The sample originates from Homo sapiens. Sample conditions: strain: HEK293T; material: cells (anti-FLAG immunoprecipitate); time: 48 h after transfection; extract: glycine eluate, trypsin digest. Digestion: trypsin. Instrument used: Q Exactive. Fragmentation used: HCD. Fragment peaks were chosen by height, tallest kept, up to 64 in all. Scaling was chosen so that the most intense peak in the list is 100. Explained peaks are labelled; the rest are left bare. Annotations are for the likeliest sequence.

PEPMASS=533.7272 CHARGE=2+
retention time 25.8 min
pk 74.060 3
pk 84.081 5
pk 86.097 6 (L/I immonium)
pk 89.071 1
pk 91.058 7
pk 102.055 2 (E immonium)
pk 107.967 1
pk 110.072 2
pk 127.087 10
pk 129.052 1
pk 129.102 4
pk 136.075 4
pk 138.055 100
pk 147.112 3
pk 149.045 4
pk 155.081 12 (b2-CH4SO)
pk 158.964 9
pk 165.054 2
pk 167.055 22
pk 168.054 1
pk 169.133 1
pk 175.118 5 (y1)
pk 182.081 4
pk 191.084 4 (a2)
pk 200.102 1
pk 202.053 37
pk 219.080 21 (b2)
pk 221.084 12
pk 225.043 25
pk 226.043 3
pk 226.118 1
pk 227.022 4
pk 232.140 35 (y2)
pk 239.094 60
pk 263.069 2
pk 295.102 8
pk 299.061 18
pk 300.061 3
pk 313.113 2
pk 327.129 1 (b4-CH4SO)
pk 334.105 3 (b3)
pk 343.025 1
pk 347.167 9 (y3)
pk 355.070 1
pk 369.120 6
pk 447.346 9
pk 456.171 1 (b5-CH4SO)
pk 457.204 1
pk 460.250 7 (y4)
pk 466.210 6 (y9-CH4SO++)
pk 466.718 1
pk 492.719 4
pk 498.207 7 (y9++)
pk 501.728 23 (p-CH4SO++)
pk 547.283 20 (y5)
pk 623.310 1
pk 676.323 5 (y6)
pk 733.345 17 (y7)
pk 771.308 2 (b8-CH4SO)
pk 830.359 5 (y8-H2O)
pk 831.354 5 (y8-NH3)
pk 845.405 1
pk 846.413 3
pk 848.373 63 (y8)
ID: AM[Oxidation]N[Deamidated]GESLDGR 0.99
Elemental formula: C40H67N13O19S | Calculated mass: 1065.4397 Da | Mass error: +0.1 ppm | Share of listed intensity explained: 40% | Protein's organism: Homo sapiens | Residues the ladder does not order: none